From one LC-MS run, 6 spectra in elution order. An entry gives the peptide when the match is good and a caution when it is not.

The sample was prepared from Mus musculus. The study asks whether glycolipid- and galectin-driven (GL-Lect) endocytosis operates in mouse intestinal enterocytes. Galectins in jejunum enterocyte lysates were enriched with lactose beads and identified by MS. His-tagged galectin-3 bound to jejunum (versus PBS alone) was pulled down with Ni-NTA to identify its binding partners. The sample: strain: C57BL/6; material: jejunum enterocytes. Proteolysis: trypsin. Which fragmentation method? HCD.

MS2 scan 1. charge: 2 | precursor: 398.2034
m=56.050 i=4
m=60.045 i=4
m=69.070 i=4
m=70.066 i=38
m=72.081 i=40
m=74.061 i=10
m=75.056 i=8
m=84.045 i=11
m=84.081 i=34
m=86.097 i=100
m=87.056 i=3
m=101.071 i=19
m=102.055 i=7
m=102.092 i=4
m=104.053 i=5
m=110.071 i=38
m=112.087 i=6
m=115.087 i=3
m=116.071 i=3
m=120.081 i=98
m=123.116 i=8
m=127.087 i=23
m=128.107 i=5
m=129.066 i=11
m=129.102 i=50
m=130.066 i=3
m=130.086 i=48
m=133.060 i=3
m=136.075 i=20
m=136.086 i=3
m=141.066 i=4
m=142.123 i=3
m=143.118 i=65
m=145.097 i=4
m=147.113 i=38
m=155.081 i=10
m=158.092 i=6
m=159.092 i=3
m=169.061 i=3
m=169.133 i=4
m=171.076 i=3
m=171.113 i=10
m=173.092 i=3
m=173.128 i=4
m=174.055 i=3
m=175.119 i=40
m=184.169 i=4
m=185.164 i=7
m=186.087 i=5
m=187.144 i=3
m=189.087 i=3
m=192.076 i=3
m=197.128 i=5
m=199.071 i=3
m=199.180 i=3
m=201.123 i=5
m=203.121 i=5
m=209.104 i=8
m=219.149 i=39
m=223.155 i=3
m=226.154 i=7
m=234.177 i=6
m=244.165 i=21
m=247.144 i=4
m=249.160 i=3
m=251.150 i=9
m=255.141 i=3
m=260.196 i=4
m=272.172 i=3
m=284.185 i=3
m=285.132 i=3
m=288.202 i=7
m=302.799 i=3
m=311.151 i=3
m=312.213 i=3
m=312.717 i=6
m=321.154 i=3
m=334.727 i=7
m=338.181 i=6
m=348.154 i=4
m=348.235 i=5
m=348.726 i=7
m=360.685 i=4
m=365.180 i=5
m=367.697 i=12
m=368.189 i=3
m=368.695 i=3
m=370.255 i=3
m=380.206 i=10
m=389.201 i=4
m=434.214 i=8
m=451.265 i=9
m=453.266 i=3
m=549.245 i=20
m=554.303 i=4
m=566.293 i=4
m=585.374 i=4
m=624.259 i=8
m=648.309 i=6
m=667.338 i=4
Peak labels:
ion	m/z
y1	175.119
y2	338.181
y3	451.265
y4	566.293
y5	667.338
b2	129.066
y1-NH3	158.092
y2-NH3	321.154
y6-H2O^2+	360.685
a2	101.071
p-H2O^2+	389.201
imm(T)	74.061
imm(L/I)	86.097
imm(R-NH3)	112.087
imm(Y)	136.075
Candidate peptides:
  GATDLYR 65%

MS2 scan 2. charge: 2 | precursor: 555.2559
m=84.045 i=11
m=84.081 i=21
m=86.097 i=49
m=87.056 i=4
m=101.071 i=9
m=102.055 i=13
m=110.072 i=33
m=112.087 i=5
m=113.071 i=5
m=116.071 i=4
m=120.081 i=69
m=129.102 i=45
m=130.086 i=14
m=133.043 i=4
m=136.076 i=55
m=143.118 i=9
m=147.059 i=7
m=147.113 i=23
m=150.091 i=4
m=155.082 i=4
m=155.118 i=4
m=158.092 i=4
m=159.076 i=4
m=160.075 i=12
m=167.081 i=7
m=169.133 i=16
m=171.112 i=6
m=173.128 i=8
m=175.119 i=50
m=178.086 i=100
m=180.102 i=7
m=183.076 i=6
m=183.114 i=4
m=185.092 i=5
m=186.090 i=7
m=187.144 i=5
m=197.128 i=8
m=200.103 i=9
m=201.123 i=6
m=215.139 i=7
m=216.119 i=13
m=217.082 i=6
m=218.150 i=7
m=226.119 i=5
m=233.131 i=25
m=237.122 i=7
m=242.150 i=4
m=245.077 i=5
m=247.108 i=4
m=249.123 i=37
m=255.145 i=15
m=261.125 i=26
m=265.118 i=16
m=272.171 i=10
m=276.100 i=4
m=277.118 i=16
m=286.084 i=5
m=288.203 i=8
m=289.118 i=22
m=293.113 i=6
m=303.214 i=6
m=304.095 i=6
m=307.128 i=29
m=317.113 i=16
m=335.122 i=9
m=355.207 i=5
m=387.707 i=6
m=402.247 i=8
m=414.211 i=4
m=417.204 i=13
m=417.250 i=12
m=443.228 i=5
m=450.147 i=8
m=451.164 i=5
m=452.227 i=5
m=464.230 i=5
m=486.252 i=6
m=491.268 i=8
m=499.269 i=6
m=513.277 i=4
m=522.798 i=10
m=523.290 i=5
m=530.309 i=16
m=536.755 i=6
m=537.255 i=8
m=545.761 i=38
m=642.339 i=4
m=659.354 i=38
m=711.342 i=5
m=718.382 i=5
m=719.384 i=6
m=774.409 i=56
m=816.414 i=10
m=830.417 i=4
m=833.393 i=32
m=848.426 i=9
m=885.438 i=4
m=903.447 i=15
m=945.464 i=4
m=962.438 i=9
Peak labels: -
Candidate peptides: none found

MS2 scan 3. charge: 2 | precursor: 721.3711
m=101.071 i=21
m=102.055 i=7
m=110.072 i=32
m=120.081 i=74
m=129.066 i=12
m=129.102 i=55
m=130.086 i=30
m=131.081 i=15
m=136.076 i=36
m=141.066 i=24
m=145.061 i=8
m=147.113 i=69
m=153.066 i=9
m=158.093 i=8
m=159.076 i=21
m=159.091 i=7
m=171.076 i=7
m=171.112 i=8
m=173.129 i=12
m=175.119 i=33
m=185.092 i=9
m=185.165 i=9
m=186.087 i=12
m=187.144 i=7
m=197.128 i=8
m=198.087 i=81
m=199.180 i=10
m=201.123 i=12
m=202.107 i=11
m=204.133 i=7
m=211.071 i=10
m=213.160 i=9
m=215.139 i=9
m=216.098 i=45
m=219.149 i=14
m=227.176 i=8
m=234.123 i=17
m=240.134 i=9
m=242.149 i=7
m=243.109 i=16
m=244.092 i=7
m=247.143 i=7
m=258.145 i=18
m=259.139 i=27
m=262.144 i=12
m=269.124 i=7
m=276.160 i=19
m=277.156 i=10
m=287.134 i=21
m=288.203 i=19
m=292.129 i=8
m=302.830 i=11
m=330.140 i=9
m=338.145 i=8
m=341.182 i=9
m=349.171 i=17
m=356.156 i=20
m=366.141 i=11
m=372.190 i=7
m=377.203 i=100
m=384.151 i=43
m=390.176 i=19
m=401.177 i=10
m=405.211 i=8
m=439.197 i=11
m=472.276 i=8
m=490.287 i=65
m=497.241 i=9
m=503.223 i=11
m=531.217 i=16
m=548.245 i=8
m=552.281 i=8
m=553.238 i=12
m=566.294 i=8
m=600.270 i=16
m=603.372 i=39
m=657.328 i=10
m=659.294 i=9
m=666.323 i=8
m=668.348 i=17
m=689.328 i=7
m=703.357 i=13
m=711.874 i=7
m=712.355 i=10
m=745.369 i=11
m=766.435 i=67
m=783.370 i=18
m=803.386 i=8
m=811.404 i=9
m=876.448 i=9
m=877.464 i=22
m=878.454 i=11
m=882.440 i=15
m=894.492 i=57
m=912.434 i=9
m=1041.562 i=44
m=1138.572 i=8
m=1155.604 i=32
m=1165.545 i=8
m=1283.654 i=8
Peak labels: -
Candidate peptides: no confident match

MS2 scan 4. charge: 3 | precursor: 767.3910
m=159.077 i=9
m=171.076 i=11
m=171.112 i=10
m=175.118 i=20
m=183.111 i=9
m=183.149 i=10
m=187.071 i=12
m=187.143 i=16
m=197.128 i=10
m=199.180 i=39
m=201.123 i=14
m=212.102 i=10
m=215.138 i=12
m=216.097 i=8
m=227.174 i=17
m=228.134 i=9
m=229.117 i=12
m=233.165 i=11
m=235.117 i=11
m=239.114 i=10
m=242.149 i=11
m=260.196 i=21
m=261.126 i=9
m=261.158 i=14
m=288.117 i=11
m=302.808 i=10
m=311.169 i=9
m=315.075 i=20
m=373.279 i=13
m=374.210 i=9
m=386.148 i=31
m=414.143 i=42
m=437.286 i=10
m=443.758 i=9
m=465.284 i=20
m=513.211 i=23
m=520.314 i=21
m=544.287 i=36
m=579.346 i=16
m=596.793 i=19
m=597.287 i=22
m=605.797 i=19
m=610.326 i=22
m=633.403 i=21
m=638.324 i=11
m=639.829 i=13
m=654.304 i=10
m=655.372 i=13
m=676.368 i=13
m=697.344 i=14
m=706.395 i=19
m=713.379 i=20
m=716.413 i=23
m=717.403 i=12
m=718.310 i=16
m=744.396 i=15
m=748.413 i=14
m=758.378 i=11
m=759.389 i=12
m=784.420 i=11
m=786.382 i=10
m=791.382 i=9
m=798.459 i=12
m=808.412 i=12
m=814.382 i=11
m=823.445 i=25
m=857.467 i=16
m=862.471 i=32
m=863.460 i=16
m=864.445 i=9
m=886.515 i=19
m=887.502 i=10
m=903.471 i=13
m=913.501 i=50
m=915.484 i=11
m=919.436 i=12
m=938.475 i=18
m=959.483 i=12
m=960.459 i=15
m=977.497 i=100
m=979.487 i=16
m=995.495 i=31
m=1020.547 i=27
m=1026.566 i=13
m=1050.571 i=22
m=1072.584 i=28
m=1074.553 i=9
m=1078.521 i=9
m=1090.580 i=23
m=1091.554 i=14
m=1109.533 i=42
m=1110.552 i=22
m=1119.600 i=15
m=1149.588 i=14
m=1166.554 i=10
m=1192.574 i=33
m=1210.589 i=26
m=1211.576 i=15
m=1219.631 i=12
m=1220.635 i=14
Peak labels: -
Candidate peptides: no confident match

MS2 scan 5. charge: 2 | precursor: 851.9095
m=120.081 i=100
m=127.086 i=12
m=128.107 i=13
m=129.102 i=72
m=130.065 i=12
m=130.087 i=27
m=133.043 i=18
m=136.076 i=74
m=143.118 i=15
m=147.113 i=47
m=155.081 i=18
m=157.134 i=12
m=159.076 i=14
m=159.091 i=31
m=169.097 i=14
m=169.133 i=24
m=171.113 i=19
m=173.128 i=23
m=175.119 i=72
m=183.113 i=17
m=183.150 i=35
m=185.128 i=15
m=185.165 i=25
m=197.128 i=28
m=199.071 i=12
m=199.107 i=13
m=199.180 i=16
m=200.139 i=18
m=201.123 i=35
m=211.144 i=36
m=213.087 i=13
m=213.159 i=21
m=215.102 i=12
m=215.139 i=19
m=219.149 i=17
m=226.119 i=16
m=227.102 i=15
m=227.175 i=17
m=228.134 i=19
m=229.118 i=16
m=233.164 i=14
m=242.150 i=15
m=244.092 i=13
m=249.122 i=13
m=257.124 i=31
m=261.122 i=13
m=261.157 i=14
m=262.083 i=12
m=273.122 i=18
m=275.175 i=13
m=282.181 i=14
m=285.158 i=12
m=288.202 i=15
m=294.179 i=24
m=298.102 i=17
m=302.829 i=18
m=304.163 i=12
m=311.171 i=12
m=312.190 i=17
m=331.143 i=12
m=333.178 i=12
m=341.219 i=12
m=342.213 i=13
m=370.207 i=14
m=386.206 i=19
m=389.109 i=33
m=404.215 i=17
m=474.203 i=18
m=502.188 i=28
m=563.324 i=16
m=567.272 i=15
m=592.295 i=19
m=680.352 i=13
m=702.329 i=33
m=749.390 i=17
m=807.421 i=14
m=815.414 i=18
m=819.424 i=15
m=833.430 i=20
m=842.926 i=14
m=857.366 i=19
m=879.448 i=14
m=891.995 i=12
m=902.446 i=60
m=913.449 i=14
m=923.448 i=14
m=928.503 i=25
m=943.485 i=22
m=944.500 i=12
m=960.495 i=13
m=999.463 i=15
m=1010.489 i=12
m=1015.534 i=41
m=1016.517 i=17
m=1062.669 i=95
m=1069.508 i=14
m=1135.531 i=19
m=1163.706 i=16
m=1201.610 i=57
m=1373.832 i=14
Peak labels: -
Candidate peptides: unidentified

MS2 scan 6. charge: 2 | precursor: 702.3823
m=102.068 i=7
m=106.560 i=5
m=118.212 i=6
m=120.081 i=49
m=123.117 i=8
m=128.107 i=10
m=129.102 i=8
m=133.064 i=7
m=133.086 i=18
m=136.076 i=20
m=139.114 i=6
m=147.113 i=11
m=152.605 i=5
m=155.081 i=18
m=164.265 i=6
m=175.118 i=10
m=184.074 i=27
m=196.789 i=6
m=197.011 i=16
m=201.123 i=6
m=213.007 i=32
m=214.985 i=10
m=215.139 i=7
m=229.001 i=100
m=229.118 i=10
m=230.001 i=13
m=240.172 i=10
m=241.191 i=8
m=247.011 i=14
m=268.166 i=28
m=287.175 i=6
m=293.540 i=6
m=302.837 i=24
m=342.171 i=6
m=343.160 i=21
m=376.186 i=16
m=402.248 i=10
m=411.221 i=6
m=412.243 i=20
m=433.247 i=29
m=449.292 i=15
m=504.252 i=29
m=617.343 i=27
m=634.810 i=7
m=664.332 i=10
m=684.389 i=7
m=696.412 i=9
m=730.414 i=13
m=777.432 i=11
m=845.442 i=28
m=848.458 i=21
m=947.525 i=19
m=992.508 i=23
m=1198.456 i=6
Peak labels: -
Candidate peptides: unassigned